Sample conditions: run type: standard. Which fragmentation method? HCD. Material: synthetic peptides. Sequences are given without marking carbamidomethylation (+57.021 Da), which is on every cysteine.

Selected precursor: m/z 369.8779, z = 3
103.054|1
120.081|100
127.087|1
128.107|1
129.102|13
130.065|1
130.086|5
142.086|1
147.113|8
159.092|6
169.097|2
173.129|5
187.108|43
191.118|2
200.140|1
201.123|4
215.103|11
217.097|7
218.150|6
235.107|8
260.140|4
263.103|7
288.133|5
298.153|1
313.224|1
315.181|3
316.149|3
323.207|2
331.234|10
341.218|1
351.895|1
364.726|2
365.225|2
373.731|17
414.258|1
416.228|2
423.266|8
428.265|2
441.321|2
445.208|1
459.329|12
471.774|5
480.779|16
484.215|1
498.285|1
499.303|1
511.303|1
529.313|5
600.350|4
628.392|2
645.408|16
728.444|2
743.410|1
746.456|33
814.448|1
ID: FDVTWKLAK
How sure: high
Other possibilities: none in contention
Molecular formula: C54H82N12O13
Calculated monoisotopic mass: 1106.6124 Da
Mass error: -0.5 ppm
Matched intensity: 90%
Cleavages seen: 8 of 8
Residues whose order the peaks leave open: none
Annotation: 147.113 [y1] | 218.150 [y2] | 331.234 [y3] | 459.329 [y4] | 645.408 [y5] | 323.207 [y5++] | 746.456 [y6] | 373.731 [y6++] | 423.266 [y7++] | 480.779 [y8++] | 263.103 [b2] | 129.102 [y1-H2O] | 130.086 [y1-NH3] | 200.140 [y2-H2O] | 201.123 [y2-NH3] | 313.224 [y3-H2O] | 441.321 [y4-H2O] | 728.444 [y6-H2O] | 364.726 [y6-H2O++] | 414.258 [y7-H2O++] | 471.774 [y8-H2O++] | 445.208 [b4-H2O] | 235.107 [a2] | 187.108 [internal DV-CO] | 215.103 [internal DV] | 260.140 [internal TW-CO] | 288.133 [internal TW] | 315.181 [internal WK] | 316.149 [internal DVT] | 416.228 [internal TWK] | 428.265 [internal WKL] | 499.303 [internal WKLA] | 529.313 [internal TWKL] | 120.081 [immonium F] | 159.092 [immonium W]